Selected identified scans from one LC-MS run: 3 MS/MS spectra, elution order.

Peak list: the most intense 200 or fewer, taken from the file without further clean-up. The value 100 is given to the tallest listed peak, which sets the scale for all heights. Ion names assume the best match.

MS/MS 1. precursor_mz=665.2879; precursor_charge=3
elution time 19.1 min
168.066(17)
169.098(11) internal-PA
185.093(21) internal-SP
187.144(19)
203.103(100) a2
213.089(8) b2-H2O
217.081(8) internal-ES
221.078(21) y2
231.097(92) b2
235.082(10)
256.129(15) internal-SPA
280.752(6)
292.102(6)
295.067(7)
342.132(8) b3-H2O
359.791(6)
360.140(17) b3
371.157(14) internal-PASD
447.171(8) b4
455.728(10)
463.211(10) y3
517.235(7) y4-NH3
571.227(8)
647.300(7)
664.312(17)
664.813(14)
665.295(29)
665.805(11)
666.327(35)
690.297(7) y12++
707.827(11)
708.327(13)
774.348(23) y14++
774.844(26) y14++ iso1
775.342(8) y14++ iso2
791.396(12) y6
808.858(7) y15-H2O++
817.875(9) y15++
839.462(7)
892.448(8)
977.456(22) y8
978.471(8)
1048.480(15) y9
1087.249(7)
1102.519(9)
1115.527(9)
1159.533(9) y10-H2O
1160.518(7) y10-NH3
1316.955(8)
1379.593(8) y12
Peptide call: TEESPASDEAGEKEAK[+114.0429]SD
Estimated confidence: high
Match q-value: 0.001; Protein match: Non-histone chromosomal protein HMG-14 (HMGN1, P05114); Precursor neutral mass: 1992.842 Da

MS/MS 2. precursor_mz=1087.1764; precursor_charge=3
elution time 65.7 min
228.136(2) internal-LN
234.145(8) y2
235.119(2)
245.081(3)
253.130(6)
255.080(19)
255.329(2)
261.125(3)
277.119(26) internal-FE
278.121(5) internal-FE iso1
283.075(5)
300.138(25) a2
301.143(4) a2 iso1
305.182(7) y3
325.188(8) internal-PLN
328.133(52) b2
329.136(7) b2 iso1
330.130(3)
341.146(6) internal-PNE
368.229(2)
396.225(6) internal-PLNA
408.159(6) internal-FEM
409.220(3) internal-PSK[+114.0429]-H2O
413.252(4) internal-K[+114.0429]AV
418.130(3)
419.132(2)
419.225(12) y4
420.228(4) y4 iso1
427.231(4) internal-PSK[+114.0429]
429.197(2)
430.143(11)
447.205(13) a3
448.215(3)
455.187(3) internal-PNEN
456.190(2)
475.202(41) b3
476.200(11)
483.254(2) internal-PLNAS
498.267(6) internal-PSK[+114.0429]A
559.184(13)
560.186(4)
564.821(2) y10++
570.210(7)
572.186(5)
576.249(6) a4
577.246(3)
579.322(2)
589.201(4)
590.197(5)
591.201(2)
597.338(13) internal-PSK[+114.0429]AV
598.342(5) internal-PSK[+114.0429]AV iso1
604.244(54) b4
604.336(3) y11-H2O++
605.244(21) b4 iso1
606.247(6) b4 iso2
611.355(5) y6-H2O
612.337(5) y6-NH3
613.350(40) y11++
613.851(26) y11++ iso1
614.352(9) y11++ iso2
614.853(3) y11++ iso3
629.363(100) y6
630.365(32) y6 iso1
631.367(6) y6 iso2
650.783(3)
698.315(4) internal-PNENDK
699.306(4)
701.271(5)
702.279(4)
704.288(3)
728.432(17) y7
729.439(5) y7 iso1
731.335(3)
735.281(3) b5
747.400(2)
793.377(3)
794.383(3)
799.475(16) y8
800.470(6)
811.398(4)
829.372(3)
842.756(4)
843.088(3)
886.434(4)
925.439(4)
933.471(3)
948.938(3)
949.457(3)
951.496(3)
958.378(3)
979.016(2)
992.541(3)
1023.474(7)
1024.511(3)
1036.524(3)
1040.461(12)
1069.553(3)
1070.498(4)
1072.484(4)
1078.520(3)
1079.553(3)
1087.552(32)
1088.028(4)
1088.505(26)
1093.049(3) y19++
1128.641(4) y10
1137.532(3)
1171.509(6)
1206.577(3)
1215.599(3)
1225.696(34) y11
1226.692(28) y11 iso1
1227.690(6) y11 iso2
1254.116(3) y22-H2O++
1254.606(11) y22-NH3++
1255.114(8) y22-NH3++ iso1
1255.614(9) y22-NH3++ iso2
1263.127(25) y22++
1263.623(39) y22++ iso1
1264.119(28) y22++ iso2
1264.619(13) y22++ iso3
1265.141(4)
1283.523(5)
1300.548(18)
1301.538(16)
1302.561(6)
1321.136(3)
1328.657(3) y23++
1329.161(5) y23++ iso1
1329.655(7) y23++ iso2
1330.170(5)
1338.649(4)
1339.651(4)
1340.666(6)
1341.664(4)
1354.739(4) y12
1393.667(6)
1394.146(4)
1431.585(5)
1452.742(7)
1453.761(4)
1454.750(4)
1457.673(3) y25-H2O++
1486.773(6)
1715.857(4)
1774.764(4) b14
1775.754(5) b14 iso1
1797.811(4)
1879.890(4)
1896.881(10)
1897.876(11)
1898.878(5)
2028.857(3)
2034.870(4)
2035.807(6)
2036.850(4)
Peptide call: C[+125.0477]VFEMPNENDKLNDMEPSK[+114.0429]AVPLNASK
Estimated confidence: high
Protein match: Vesicle-associated membrane protein-associated protein A (VAPA, Q9P0L0); Precursor neutral mass: 3258.507 Da

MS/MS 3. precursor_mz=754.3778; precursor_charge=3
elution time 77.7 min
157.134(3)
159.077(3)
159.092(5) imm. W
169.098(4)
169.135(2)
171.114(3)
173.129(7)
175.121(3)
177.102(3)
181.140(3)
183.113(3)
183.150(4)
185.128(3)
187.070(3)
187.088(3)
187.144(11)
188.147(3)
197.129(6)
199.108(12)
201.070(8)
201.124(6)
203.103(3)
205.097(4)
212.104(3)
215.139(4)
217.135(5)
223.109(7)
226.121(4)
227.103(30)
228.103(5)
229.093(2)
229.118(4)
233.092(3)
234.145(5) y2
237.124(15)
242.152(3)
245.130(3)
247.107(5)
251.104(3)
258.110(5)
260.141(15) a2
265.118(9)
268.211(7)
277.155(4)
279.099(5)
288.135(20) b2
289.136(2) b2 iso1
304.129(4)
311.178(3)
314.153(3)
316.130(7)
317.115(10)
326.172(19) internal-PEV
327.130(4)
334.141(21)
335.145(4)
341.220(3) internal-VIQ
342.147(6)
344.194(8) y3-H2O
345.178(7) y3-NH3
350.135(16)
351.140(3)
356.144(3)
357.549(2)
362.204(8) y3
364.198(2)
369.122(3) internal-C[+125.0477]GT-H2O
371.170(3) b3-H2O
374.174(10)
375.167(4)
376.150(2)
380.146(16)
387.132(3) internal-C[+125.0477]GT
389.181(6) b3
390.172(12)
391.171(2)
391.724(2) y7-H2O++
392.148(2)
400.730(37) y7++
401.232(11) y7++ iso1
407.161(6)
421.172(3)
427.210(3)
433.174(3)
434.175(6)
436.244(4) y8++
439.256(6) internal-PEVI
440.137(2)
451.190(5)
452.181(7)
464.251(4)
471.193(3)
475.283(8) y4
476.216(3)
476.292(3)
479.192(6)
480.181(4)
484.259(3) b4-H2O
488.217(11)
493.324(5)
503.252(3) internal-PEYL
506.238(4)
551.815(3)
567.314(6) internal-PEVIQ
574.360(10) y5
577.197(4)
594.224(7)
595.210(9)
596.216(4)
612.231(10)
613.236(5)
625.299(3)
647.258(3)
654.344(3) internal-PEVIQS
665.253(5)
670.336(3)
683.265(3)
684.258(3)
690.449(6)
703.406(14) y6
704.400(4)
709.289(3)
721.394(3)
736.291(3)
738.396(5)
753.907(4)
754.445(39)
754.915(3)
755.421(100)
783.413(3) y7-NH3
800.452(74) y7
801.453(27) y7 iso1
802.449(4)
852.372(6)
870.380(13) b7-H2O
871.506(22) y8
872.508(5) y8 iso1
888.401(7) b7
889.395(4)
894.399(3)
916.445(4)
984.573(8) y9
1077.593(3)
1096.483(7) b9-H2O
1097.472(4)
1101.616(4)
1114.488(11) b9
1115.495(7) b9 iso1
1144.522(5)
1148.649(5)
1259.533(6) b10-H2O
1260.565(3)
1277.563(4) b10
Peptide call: TWTLC[+125.0477]GTPEYLAPEVIQSK
Estimated confidence: high
Precursor neutral mass: 2260.112 Da

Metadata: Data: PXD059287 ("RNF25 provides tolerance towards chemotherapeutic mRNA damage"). This one is from Homo sapiens. Sample details: strain: HAP1; material: cells; dose: 5 µM; time: 4 hours; extract: diGly (ubiquitin remnant) peptide enrichment. Protein cleavage by trypsin. Fragmentation: HCD; instrument: Q Exactive Plus.